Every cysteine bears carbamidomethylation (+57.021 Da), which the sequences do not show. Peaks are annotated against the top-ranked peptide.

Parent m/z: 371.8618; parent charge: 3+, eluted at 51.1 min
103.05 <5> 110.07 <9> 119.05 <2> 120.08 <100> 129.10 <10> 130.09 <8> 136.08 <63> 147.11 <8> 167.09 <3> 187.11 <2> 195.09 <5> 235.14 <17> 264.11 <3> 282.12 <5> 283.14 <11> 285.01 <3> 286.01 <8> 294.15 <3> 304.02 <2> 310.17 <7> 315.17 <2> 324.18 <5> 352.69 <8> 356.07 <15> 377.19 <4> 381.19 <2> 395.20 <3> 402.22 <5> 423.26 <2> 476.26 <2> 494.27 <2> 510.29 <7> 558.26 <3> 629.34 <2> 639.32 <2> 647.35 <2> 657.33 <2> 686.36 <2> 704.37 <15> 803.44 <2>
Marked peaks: Imm-F 120.08 | Imm-Y 136.08 | y6 704.37 | a2 283.14 | y1-H2O 129.10 | Imm-H 110.07 | y1 147.11 | y6^2+ 352.69 | y1-NH3 130.09 | y4 510.29 | y2 310.17 | internal GH 195.09 | y5^2+ 324.18 | internal GHS 282.12 | y7^2+ 402.22 | internal GHSI 395.20 | internal GH-CO 167.09 | internal GHS-H2O 264.11 | internal VGH 294.15 | y5 647.35 | y7 803.44 | y3 423.26 | y5-H2O^2+ 315.17 | y5-H2O 629.34 | internal VGHS 381.19 | y6-H2O 686.36
Proposed sequence: FYVGHSIYK (firm, 99%)
PTMs: none
Error: -1.7 ppm
Matched intensity: 81%
Bonds covered: 7 of 8
Measured neutral mass: 1112.564 Da
Order not fixed by the main ion series: F1-Y2

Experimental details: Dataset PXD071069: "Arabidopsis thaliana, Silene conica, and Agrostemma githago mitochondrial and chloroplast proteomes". Sample conditions: organism: Arabidopsis thaliana; strain: Col-0; material: purified chloroplasts from rosette leaves; time: about 9 weeks after sowing; medium: potting mix, short day (10 h light); extract: PreOmics iST lysis, S-trap tryptic digest. Digested with trypsin. Recorded with HCD fragmentation (instrument: Q Exactive HF).